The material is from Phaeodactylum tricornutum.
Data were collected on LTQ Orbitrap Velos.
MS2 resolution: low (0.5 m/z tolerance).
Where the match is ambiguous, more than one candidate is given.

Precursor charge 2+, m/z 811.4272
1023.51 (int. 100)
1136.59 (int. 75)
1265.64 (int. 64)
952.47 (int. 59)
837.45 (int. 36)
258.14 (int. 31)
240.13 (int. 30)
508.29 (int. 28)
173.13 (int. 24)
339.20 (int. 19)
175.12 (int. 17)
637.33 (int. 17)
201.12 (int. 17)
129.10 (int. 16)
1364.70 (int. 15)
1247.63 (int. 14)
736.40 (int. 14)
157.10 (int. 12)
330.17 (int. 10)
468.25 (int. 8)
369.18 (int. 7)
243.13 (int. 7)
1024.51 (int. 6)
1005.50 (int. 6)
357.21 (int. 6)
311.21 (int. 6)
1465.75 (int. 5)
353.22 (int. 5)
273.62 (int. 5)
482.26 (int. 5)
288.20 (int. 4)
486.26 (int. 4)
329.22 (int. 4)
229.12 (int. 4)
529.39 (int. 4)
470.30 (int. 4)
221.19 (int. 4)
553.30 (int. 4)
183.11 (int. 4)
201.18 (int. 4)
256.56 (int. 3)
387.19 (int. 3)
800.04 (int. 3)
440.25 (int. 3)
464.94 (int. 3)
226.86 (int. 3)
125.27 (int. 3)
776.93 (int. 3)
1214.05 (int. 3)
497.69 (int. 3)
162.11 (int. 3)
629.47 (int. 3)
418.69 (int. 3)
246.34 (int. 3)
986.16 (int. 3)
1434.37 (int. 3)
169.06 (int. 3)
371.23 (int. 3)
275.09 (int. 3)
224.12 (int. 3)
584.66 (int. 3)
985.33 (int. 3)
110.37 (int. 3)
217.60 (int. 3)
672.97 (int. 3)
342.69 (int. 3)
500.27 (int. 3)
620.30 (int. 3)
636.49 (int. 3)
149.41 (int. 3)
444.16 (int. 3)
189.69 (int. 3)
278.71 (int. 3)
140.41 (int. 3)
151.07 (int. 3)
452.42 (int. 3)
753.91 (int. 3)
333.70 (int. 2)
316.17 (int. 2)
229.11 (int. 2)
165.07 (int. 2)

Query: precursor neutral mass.
1620.840 Da = 2 × (m/z − 1.00728).

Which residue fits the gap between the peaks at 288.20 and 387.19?
The step is 98.99; valine (V) has residue mass 99.07 and matches it.

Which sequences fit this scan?
[+304.2054]-T[+79.9663]LLWS[+79.9663]GIVIR (0.99)

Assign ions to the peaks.
157.10 → y1-H2O
175.12 → y1
288.20 → y2
369.18 → y3-H2O
387.19 → y3
482.26 → y4-H2O
486.26 → b1
500.27 → y4
1005.50 → y8-H2O
1023.51 → y8
1136.59 → y9